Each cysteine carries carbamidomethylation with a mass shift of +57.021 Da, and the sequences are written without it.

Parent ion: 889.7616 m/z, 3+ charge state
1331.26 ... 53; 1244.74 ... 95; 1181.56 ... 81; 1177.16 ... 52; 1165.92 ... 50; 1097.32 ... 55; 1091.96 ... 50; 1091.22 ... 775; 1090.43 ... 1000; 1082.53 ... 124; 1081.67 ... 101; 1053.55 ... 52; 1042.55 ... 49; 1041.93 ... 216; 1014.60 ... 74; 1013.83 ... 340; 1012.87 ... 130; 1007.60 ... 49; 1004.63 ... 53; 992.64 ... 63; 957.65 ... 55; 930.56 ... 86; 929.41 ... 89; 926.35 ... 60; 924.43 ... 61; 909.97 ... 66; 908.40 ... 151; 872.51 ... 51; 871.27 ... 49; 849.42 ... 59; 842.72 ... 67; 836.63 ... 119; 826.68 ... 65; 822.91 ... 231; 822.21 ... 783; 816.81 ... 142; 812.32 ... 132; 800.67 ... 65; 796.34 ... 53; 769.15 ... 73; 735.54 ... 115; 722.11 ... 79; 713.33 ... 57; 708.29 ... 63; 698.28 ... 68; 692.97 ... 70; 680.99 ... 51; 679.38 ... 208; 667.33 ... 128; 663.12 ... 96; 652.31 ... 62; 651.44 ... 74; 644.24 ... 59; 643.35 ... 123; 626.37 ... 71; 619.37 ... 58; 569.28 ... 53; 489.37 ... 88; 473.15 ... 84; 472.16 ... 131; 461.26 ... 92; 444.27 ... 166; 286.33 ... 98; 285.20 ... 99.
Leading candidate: unidentified
Precursor neutral mass: 2666.263 Da

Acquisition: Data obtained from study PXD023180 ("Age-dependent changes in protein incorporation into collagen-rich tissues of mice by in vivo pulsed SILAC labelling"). Organism: Mus musculus. Conditions of this sample: treatment: pulsed SILAC heavy lysine diet. Digestion of the proteins employed trypsin. Fragmented by CID. Fragment tolerance: 0.5 m/z.